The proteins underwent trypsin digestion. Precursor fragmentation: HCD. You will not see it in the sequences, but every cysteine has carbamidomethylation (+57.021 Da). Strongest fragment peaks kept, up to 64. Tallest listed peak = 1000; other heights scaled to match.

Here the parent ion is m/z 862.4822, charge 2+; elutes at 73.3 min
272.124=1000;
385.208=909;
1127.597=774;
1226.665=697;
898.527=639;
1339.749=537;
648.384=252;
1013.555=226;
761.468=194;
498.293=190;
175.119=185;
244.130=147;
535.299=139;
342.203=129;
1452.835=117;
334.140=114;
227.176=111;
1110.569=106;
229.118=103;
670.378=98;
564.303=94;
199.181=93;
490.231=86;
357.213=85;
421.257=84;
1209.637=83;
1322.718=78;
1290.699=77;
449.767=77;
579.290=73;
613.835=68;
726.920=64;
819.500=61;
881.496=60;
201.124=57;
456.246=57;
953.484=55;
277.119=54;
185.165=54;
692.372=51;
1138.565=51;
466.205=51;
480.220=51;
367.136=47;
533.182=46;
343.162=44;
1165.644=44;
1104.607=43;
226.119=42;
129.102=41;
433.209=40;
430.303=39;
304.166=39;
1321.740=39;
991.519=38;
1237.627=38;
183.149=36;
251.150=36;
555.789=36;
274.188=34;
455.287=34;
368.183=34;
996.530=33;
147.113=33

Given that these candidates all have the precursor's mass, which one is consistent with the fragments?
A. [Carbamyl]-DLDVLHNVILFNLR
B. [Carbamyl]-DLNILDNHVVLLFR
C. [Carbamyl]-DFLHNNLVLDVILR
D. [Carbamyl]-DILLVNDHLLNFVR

Candidate D. b and y ions matched to peaks: 5 for A, 4 for B, 1 for C and 20 for D.

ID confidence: secure, 99%
Annotation:
175.119  y(1)
199.181  int IL-CO
227.176  int IL
244.130  a(2)
251.150  int HL
272.124  b(2)
274.188  y(2)
357.213  a(3)
367.136  int NDH
385.208  b(3)
421.257  y(3)
449.767  y(7)^2+
466.205  int VNDH
480.220  int NDHL
498.293  b(4)
535.299  y(4)
555.789  y(9)-NH3^2+
564.303  y(9)^2+
613.835  y(10)^2+
648.384  y(5)
670.378  y(11)^2+
726.920  y(12)^2+
761.468  y(6)
881.496  y(7)-NH3
898.527  y(7)
996.530  y(8)-NH3
1013.555  y(8)
1110.569  y(9)-NH3
1127.597  y(9)
1209.637  y(10)-NH3
1226.665  y(10)
1321.740  y(11)-H2O
1322.718  y(11)-NH3
1339.749  y(11)
1452.835  y(12)